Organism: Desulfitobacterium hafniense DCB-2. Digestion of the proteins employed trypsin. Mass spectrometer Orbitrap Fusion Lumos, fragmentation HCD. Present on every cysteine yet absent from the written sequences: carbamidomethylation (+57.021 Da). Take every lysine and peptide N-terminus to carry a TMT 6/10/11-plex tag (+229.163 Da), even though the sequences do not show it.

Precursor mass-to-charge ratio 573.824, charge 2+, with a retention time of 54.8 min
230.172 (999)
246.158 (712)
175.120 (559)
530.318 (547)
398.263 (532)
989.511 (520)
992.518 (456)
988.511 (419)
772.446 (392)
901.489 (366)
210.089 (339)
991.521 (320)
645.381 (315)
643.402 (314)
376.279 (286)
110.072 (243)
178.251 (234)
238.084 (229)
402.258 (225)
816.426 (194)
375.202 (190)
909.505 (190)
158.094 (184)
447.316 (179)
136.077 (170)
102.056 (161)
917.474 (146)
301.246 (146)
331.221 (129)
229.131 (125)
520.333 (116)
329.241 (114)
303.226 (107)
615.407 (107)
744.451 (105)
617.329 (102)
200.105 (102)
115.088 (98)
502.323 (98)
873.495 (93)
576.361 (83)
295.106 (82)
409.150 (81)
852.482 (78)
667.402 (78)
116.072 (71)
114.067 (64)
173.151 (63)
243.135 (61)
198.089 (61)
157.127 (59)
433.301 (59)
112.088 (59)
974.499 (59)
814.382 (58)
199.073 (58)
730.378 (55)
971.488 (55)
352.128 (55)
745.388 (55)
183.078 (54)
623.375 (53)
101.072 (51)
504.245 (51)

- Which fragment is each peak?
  {"y1 +R": 175.120, "y2 +A": 246.158, "y3 +E": 375.202, "y4 +E": 504.245, "y5 +L": 617.329, "y6 +Q": 745.388, "y7 +A": 816.426, "b1 +T": 331.221, "b2 +A": 402.258, "b3 +Q": 530.318, "b4 +L": 643.402, "b5 +E": 772.446, "b6 +E": 901.489, "y1-NH3": 158.094, "y2-NH3": 229.131, "a1": 303.226, "a3": 502.323, "a4": 615.407, "a5": 744.451, "a6": 873.495, "imm Q": 101.072, "imm E": 102.056, "imm R-NH3": 112.088, "tag ion": 230.172}

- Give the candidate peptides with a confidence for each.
  1. TAQLEEAR (confidence 99%)

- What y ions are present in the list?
  y1, y2, y3, y4, y5, y6 and y7.

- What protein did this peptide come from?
  DUF881 domain-containing protein (Dhaf_0148, B8FZD3), residues 67 to 74.

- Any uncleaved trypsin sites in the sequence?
  None were missed.